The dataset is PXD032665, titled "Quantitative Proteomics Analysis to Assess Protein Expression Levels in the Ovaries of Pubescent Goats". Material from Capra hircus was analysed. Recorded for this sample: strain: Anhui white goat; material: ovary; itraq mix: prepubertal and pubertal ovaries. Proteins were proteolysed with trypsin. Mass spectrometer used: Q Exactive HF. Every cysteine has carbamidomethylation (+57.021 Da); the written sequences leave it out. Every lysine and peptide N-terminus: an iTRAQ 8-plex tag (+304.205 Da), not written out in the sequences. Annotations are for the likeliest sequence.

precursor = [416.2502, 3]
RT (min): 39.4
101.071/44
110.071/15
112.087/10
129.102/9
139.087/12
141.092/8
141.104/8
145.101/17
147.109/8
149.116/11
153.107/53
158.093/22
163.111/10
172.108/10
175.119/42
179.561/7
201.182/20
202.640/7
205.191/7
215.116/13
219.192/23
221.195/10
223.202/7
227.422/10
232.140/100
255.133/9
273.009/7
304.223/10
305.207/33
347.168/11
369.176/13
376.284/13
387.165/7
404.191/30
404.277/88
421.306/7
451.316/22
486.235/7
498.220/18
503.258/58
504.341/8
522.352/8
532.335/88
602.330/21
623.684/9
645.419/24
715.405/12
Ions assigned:
175.119	y1
232.140	y2
347.168	y3
404.191	y4
503.258	y5
602.330	y6
715.405	y7
404.277	b1
532.335	b2
645.419	b3
158.093	y1-NH3
215.116	y2-NH3
387.165	y4-NH3
486.235	y5-NH3
376.284	a1
504.341	a2
101.071	immonium Q
112.087	immonium R-NH3
Putative IDs:
1. VQLVVGDGR [near certain, 99%]
PTMs: only the fixed ones
Elemental formula: C47[13C]7H95N16[15N]O16
Theoretical neutral mass: 1245.7348 Da
Precursor error: -4.8 ppm
Explained intensity: 61%
Bond coverage: 8 of 8
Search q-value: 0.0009
Neutral mass: 1245.729 Da
Residues whose order the peaks leave open: none